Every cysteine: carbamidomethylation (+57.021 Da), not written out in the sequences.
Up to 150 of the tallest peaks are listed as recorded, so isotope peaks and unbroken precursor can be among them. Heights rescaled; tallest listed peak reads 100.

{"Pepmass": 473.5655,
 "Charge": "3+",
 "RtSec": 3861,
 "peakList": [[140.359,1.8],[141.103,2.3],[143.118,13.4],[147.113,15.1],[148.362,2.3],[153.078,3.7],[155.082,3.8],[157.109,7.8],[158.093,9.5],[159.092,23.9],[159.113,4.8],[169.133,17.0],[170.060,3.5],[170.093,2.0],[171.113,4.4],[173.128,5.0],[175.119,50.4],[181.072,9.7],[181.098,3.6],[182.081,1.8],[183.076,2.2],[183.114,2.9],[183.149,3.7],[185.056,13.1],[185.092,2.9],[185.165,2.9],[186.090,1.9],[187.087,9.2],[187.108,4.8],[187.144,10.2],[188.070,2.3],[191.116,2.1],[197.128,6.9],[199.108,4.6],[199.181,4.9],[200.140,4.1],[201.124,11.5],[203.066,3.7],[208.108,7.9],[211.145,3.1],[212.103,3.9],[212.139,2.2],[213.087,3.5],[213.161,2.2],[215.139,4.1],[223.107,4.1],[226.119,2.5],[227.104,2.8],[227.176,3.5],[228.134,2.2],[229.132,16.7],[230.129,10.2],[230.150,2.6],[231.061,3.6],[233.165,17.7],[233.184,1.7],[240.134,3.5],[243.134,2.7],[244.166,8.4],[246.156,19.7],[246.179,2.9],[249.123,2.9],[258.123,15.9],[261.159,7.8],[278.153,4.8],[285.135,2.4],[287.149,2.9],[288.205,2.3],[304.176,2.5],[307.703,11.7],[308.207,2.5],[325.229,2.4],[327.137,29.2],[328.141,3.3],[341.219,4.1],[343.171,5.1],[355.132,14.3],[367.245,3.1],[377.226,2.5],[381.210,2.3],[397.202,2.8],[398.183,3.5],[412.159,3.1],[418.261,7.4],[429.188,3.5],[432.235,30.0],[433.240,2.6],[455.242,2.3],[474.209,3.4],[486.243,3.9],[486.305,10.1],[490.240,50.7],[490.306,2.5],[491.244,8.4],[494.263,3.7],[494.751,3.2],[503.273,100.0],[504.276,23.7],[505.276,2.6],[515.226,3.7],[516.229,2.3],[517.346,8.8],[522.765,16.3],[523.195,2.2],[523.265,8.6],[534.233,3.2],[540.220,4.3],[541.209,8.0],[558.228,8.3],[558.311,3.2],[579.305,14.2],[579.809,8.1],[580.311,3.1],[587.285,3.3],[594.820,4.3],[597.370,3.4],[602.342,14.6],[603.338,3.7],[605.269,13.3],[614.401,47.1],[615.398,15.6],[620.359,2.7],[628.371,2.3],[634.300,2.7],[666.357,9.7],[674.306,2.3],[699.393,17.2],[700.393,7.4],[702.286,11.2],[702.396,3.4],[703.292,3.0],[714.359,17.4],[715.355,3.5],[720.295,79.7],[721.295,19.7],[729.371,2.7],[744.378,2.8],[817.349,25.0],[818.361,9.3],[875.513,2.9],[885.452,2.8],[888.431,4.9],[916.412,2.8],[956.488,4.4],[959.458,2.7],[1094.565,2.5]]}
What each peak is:
m/z 175.119: y(1) +R
m/z 246.156: y(2) +A
m/z 432.235: y(3) +W
m/z 503.273: y(4) +A
m/z 602.342: y(5) +V
m/z 699.393: y(6) +P
m/z 885.452: y(8) +AD
m/z 594.820: y(10)^2 +FR
m/z 231.061: b(2) +DD
m/z 534.233: b(4) +FR
m/z 605.269: b(5) +A
m/z 720.295: b(6) +D
m/z 817.349: b(7) +P
m/z 916.412: b(8) +V
m/z 157.109: y(1)-H2O
m/z 158.093: y(1)-NH3
m/z 229.132: y(2)-NH3
m/z 208.108: y(3)-NH3^2
m/z 486.243: y(4)-NH3
m/z 702.286: b(6)-H2O
m/z 203.066: a(2)
m/z 143.118: internal-VA-CO
m/z 169.133: internal-PV-CO
m/z 171.113: internal-VA
m/z 185.092: internal-DP-CO
m/z 197.128: internal-PV
m/z 213.087: internal-DP
m/z 230.129: internal-AW-CO
m/z 258.123: internal-AW
m/z 304.176: internal-FR
m/z 343.171: internal-RAD
m/z 490.240: internal-DFRA
m/z 159.092: Imm-W
m/z 433.240: y(3) isotope
m/z 491.244: internal-DFRA isotope
m/z 504.276: y(4) isotope
m/z 505.276: y(4) 2nd isotope
m/z 700.393: y(6) isotope
m/z 703.292: b(6)-H2O isotope
m/z 721.295: b(6) isotope
Leading candidate: DDFRADPVAWAR (very high)
Modifications: none; Molecular formula: C63H91N19O19; Calculated monoisotopic mass: 1417.6739 Da; Precursor error: +0.6 ppm; Measured neutral mass: 1417.675 Da; Stretches of unproven order: F3-R4

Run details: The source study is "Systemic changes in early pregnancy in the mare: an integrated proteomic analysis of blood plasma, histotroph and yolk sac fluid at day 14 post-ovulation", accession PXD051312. Origin (species): Equus caballus. For digestion, trypsin was used. Fragmented using HCD.